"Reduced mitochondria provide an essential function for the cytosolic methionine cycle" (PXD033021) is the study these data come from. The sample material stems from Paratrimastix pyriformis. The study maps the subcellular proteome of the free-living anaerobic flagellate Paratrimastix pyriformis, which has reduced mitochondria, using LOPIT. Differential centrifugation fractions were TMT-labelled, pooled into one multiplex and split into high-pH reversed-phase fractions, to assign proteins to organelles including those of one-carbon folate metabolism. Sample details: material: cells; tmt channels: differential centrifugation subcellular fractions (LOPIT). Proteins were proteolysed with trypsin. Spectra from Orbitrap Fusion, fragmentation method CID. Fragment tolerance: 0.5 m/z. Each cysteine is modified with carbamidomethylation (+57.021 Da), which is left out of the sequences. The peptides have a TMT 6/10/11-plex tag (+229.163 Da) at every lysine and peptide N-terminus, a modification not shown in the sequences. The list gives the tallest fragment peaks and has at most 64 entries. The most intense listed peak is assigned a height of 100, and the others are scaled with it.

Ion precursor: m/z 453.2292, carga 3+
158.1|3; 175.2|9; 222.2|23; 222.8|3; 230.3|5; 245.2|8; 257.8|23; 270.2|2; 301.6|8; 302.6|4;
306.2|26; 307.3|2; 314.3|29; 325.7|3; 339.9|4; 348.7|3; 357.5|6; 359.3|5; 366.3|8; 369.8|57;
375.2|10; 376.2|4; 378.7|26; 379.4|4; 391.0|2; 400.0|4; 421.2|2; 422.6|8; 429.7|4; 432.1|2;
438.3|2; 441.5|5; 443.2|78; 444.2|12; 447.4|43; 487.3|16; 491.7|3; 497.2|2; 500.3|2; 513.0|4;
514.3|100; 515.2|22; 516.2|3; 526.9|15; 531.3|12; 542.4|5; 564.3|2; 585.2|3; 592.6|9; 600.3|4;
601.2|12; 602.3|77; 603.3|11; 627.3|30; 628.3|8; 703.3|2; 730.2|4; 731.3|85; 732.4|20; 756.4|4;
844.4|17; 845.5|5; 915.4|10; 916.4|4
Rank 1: EQDELAHMR, 99%
PTMs: only the fixed ones | Precursor mass error: -0.1 ppm | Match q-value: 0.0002 | Protein: Cytosolic iron-sulfur protein assembly protein CIAO1 homolog (PAPYR_1294, A0ABQ8USK4) | Location: 507-515 | Taxon: Paratrimastix pyriformis | Observed mass: 1356.666 Da
Fragment matches: 158.1 is y1-NH3, 175.2 is y1, 222.2 is y3 2+, 257.8 is y4 2+, 306.2 is y2, 314.3 is y5 2+, 359.3 is b1, 366.3 is b4 2+, 369.8 is y6-H2O 2+, 378.7 is y6 2+, 443.2 is y3, 444.2 is y3 13C, 447.4 is p-H2O 3+, 487.3 is b2, 497.2 is y4-NH3, 500.3 is y8 2+, 514.3 is y4, 515.2 is y4 13C, 526.9 is b7 2+, 592.6 is b8 2+, 602.3 is b3, 603.3 is b3 13C, 627.3 is y5, 628.3 is y5 13C, 731.3 is b4, 732.4 is b4 13C, 756.4 is y6, 844.4 is b5, 845.5 is b5 13C, 915.4 is b6, 916.4 is b6 13C